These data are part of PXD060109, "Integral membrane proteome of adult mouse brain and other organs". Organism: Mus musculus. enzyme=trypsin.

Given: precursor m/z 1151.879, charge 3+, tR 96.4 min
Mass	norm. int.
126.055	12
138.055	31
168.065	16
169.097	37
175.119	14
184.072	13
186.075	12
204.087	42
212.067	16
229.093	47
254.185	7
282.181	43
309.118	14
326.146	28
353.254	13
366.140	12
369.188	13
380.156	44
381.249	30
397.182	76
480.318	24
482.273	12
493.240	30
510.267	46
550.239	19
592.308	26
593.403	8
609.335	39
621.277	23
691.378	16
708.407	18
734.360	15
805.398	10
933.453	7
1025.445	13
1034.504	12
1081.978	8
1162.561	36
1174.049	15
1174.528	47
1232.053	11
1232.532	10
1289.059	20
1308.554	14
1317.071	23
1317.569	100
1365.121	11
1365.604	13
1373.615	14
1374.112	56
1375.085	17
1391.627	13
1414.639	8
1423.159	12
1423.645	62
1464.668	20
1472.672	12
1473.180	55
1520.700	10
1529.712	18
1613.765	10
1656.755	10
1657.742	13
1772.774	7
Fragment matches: y1 = 175.119, y4 = 550.239, y5 = 621.277, y6 = 734.360, y7 = 805.398, y8 = 933.453, y9 = 1034.504, y11 = 1162.561, y13 = 1391.627, y15 = 1657.742, y16 = 1772.774, y18²⁺ = 1025.445, y19²⁺ = 1081.978, y21²⁺ = 1174.528, y24²⁺ = 1317.071, y25²⁺ = 1373.615, y26²⁺ = 1423.159, y27²⁺ = 1472.672, b2 = 229.093, b3 = 326.146, b4 = 397.182, b5 = 510.267, b6 = 609.335, b7 = 708.407, y24-NH3²⁺ = 1308.554, y26-NH3²⁺ = 1414.639, b2-NH3 = 212.067, b3-NH3 = 309.118, b4-NH3 = 380.156, b5-NH3 = 493.240, b6-NH3 = 592.308, b7-NH3 = 691.378, a4 = 369.188, a5 = 482.273, internal PA = 169.097, internal PAI = 282.181, internal PAIV = 381.249, internal PAIVV = 480.318, internal PAIVVI = 593.403
Matches:
- NNPAIVVIGNNGQINYDHQ(deam)NDGATQALASC(cam)QR, probability 0.55
- NNPAIVVIGNNGQIN(deam)YDHQNDGATQALASC(cam)QR, probability 0.35
The doubt is over which residue is modified.
Organism: Mus musculus
Measured neutral mass: 3452.615 Da